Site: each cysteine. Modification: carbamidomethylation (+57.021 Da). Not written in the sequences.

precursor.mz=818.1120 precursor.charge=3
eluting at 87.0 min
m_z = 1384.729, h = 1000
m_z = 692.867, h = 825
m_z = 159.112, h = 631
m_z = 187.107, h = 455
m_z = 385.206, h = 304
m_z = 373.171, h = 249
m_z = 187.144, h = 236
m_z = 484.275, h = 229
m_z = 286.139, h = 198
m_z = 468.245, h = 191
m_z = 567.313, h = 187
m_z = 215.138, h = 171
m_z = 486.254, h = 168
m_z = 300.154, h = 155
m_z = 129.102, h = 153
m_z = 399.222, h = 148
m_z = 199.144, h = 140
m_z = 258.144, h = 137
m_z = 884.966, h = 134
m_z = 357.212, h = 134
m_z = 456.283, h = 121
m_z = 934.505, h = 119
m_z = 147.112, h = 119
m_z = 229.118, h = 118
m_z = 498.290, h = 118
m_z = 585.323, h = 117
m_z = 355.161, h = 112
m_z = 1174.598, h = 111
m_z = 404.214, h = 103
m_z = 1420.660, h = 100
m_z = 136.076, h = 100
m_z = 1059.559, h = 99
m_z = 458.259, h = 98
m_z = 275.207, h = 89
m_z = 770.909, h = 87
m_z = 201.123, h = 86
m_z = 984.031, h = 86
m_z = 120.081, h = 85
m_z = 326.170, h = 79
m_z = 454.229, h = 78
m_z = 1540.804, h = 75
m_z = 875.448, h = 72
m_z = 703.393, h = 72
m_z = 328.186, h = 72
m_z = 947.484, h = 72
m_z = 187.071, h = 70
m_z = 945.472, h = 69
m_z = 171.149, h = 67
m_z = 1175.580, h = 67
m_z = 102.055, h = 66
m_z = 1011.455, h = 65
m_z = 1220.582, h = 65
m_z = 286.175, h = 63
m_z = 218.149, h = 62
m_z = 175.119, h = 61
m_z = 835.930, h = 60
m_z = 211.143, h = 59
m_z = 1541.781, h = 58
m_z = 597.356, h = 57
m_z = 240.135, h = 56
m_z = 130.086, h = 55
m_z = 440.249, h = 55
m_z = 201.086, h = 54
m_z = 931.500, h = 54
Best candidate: SVADLVVVEGVPLDQIDAEEVKK
Probability: 0.99
Not ruled out: none
Mods: none; Chemical formula: C108H182N26O38; Calculated mass: 2451.3108 Da; Precursor mass error: +1.4 ppm; Matched intensity: 78%; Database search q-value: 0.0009; Protein: ATP synthase F1 complex delta/epsilon subunit N-terminal domain-containing protein (Mp_7g19560, A0AAF6C1H2); Species: Marchantia polymorpha; Measured neutral mass: 2451.314 Da; Termini: one end was not made by the enzyme; Stretches of unproven order: S1-V2, V8-E9, G10-V11, P12-L13, I16-D17, A18-V21
Matched peaks: y1 +K = 147.112; y2 +K = 275.207; y6 = 703.393; y8 +ID = 931.500; y9 +Q = 1059.559; y10 +D = 1174.598; y12 +PL = 1384.729; y12^2 = 692.867; y14 +GV = 1540.804; y14^2 = 770.909; y16^2 +VE = 884.966; y17^2 +V = 934.505; y18^2 +V = 984.031; b2 +SV = 187.107; b3 +A = 258.144; b4 +D = 373.171; b5 +L = 486.254; b6 +V = 585.323; y1-18 = 129.102; y1-17 = 130.086; b3-18 = 240.135; b4-18 = 355.161; b5-18 = 468.245; b6-18 = 567.313; a2 = 159.112; a5 = 458.259; internal-VV-28 = 171.149; internal-AD = 187.071; internal-VV = 199.144; internal-AE = 201.086; internal-DL-28 = 201.123; internal-PL = 211.143; internal-DL = 229.118; internal-VAD = 286.139; internal-ADL = 300.154; internal-PLD = 326.170; internal-DLV = 328.186; internal-EVK = 357.212; internal-VVEG = 385.206; internal-VADL = 399.222; internal-PLDQ = 454.229; Imm-E = 102.055

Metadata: Sampled organism(s): Marchantia polymorpha. Sample conditions: run type: fraction series; material: thallus with rhizoids; pooled conditions: Tak-1, Tak-2, Mpfer-1, Mpmri-1; extract: strong cation exchange fractionation; fraction: SCX fraction 5. Proteolysis was carried out with trypsin. Instrument: Q Exactive Plus, HCD.